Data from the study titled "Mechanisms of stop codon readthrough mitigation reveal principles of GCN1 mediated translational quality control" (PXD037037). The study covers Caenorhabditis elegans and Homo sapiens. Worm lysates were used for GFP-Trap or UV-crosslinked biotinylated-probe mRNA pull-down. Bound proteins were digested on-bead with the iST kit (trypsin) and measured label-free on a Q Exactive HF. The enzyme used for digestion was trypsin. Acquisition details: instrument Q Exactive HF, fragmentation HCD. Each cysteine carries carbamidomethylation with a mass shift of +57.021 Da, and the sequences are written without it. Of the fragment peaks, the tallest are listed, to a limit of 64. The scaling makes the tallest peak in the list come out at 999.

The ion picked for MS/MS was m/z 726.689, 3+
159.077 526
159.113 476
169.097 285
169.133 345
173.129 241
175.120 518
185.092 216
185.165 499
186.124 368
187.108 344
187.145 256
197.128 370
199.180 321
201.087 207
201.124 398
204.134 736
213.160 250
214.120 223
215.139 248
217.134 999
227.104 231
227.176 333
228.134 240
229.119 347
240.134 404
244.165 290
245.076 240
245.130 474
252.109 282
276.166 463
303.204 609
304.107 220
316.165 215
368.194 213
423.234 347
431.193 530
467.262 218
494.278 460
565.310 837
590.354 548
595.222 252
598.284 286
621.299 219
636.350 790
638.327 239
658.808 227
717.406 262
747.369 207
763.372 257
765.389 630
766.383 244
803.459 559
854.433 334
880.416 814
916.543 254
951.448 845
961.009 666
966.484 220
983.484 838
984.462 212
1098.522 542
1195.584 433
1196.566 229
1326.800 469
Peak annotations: 175.120 [y1 +R] | 276.166 [y2 +T] | 423.234 [y3 +F] | 494.278 [y4 +A] | 565.310 [y5 +A] | 636.350 [y6 +A] | 765.389 [y7 +E] | 880.416 [y8 +D] | 951.448 [y9 +A] | 1098.522 [y10 +F] | 1195.584 [y11 +P] | 598.284 [y11^2] | 368.194 [b5] | 467.262 [b6 +V] | 854.433 [b11] | 983.484 [b12 +E] | 747.369 [y7-H2O] | 214.120 [int. GGV] | 316.165 [int. PFA] | 431.193 [int. PFAD]
Call: VGPGGVSTGAAEPFADEAAAFTR, high
PTMs: none
Chemical formula: C95H144N26O33
Calculated mass: 2177.0389 Da
Protein's organism: Caenorhabditis elegans
Observed mass: 2177.045 Da
Order not shown by the fragments: V1-G5, S7-A11